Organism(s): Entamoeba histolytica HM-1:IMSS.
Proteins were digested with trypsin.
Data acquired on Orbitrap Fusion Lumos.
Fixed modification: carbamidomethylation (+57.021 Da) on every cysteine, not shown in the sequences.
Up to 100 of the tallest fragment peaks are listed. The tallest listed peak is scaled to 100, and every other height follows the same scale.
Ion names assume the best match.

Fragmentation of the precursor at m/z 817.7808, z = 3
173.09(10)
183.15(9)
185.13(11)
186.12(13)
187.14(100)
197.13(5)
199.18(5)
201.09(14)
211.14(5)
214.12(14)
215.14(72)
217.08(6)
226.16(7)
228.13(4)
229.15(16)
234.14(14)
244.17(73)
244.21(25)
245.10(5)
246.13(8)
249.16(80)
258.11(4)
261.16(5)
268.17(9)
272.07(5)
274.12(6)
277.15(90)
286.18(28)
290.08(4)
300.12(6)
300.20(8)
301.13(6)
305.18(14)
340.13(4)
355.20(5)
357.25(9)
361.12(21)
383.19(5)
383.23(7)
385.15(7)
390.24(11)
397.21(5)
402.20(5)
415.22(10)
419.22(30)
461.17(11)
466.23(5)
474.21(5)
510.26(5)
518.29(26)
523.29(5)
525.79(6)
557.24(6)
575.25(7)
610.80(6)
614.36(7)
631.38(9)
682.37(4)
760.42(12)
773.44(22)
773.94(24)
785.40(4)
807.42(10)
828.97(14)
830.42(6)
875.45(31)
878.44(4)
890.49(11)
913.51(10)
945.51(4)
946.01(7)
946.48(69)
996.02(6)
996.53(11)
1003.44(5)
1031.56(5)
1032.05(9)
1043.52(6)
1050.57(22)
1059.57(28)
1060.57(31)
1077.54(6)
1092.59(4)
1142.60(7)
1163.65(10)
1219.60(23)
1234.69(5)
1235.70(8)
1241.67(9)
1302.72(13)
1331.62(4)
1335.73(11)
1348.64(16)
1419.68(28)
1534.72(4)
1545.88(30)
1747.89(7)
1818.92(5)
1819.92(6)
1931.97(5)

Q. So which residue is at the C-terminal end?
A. It is lysine (K).

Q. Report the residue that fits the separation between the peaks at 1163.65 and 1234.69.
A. The gap is 71.04, which matches alanine (A), residue mass 71.04.

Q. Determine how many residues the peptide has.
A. Residue count: 22.

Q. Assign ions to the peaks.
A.
mz,ion
244.17,y2+
357.25,y3+
913.51,y8+
1050.57,y9+
525.79,y9++
1163.65,y10+
1234.69,y11+
1335.73,y12+
1545.88,y14+
773.44,y14++
945.51,y17++
996.02,y18++
1031.56,y19++
277.15,b2+
390.24,b3+
226.16,y2-H2O+
828.97,y15-NH3++
249.16,a2+
258.11,AGE internal
383.23,PLTA internal
773.94,y14++ 13C
946.01,y17++ 13C
1032.05,y19++ 13C
1235.70,y11+ 13C

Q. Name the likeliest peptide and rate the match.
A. YLIATSEQPLTALHAGEWILPK 99%
Likely co-fragmented peptide: TLAECLADEIVNASK (2+, m/z 817.41): b2+ 215.14, y2+ 234.14, b3+ 286.18, y3+ 305.18, b4+ 415.22, y4+ 419.22, y5+ 518.29, b5+ 575.25, y6+ 631.38, y7+ 760.42, y8+ 875.45, y9+ 946.48, b9+ 1003.44, y10+ 1059.57, y11+ 1219.60, y12+ 1348.64, y13+ 1419.68